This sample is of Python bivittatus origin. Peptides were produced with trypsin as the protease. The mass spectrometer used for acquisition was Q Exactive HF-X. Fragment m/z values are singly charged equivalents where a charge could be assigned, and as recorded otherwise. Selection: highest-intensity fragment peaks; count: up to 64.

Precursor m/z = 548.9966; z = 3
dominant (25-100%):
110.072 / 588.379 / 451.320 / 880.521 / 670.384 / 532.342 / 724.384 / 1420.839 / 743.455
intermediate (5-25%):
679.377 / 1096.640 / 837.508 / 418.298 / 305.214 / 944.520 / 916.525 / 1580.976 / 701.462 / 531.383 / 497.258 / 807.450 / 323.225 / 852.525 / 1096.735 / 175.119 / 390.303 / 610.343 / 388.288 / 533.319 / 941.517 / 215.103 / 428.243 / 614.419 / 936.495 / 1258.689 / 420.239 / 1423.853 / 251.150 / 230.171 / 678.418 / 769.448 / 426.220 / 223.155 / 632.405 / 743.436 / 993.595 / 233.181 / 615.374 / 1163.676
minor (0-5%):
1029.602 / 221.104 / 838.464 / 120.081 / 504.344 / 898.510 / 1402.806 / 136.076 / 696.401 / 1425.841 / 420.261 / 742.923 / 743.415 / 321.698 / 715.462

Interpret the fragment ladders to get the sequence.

For precursor m/z 548.9966 and charge 3+: neutral mass 1643.968 Da.

y series, read from the C-terminus, beginning at water plus a proton (19.018):
y1 451.320: +432.302 = K(+304.21)
y2 588.379: +137.059 = H
y3 701.462: +113.083 = L/I
Between the last y ion and the whole peptide (MH+): 943.51 = a stretch of undetermined residues

With a proton (1.007) as the starting point, the b ladder from the N-terminus reads:
b1 418.298: +417.291 = L/I with the terminal +304.21
b2 531.383: +113.085 = L/I
b3 678.418: +147.035 = M(+15.99)
b5 944.520: +266.102 = a gap, perhaps E + H
MH+ minus water minus the last b ion: 682.44 = a stretch of undetermined residues

Putting the steps together: (tmtpro)-LLM(ox)<gap 266.102>LHK(tmtpro). This is not a full sequence. Mass does not tell L from I, so L stands for either.

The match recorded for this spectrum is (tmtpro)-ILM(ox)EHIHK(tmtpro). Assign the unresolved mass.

266.102 Da is EH, whose residues add up to 266.102.
Calculated mass 1643.968 Da; observed 1643.968 Da.

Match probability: 99%
What each peak is:
- 110.072: Imm-H
- 305.214: intact tag
- 390.303: a(1)
- 418.298: b(1)
- 451.320: y(1)
- 531.383: b(2)
- 588.379: y(2)
- 614.419: b(3)-CH4SO
- 678.418: b(3)
- 701.462: y(3)
- 880.521: b(5)-CH4SO
- 916.525: a(5)
- 944.520: b(5)